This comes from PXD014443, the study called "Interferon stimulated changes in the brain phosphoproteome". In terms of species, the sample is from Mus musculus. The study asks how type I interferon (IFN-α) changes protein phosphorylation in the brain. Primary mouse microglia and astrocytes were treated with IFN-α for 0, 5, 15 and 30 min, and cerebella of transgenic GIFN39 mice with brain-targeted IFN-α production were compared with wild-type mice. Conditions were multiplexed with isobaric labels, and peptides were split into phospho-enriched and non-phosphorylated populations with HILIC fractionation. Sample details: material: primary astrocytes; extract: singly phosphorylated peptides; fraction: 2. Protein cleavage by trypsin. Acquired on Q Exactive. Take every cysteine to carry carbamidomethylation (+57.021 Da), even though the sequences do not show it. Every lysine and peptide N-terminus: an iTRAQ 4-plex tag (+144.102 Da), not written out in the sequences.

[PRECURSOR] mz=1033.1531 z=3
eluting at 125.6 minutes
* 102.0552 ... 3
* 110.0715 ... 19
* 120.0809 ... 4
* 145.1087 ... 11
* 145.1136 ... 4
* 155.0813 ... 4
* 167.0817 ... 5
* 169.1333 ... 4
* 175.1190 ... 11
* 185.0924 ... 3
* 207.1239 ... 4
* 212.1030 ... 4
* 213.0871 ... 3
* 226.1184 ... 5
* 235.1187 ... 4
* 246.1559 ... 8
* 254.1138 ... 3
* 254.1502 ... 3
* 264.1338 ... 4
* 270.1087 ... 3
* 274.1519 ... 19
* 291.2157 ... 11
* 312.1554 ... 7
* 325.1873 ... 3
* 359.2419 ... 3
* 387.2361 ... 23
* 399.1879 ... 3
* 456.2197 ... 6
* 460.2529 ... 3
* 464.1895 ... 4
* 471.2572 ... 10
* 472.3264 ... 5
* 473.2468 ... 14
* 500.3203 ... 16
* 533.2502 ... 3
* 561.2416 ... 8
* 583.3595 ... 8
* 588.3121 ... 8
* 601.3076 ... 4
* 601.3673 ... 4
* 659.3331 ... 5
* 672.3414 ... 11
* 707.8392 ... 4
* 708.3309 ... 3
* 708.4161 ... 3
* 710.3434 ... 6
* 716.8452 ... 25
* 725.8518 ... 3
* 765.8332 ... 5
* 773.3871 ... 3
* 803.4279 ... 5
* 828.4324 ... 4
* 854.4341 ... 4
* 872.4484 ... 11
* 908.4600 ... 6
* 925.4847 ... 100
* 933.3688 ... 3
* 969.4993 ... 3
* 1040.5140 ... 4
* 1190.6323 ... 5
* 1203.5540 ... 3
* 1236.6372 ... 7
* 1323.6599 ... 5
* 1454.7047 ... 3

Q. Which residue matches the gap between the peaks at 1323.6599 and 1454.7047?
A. Spacing 131.0448 -> methionine (M), residue mass 131.0405.

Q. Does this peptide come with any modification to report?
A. Yes. The peptide carries the following: phosphorylation on S7.

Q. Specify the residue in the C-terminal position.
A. It is arginine (R).

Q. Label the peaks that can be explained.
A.
y1 +R 175.1190
y4 +PNS 473.2468
y5 +Q 601.3076
y6 +A 672.3414
y8 +GV 828.4324
y9 +P 925.4847
y10 +D 1040.5140
y12 +PV 1236.6372
y13 +S 1323.6599
y14 +M 1454.7047
b1 +E 274.1519
b2 +L 387.2361
b3 +L 500.3203
b4 +T 601.3673
b6 +SD 803.4279
b12(2+) 765.8332
y4-NH3 456.2197
y9-NH3 908.4600
b4-H2O 583.3595
b7-H3PO4 872.4484
b8-H3PO4 969.4993
b11-H3PO4(2+) 659.3331
b12-H3PO4(2+) 716.8452
b13-H3PO4(2+) 773.3871
a1 246.1559
a2 359.2419
a3 472.3264
int PG 155.0813
int SP-H2O 167.0817
int SP 185.0924
int PH-CO 207.1239
int PN 212.1030
int DP 213.0871
int QP 226.1184
int PH 235.1187
int PGV 254.1502
int DPG 270.1087
int PVD 312.1554
int PGVA 325.1873
int SPVD 399.1879
int PHND 464.1895
int PPHND 561.2416
imm. E 102.0552
imm. H 110.0715
cleaved tag 145.1087

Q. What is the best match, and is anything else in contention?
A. ELLTSDS[Phospho]PPHNDIMSPVDPGVAQPNSR (high, 99%)

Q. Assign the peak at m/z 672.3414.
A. Ion: y6. m/z: 672.3414. Corresponds to the last 6 residues (AQPNSR), charge 1+.

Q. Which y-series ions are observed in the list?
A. y1, y4, y5, y6, y8, y9, y10, y12, y13 and y14.

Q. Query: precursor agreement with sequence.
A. Error +0.9 ppm vs. calculated m/z 1033.1521.

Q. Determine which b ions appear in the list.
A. b1, b2, b3, b4, b6 and b12.